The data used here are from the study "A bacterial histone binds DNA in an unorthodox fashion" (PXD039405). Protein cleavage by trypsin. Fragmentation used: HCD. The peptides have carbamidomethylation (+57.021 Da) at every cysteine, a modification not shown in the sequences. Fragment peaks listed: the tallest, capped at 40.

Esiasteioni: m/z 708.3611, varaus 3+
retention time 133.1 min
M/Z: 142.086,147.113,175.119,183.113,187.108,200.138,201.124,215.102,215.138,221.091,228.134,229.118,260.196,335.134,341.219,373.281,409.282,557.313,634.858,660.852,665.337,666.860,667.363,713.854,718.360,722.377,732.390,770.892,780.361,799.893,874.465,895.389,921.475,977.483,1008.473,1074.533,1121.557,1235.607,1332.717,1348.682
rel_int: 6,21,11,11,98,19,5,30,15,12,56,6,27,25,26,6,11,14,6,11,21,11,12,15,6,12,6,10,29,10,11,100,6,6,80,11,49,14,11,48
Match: DVYGNIEGLM[Oxidation]NHFMLIIK (0.55) or DVYGNIEGLMNHFM[Oxidation]LIIK (0.35)
The peaks do not settle the modification site.
Protein's organism: Bdellovibrio bacteriovorus
Peak assignments (first sequence): 147.113 [y1], 187.108 [a2], 215.102 [b2], 260.196 [y2], 335.134 [internal-YGN], 373.281 [y3], 634.858 [y11-CH4SO^2], 666.860 [y11^2], 667.363 [y11^2 M+1], 722.377 [y12-H2O^2], 1332.717 [y11]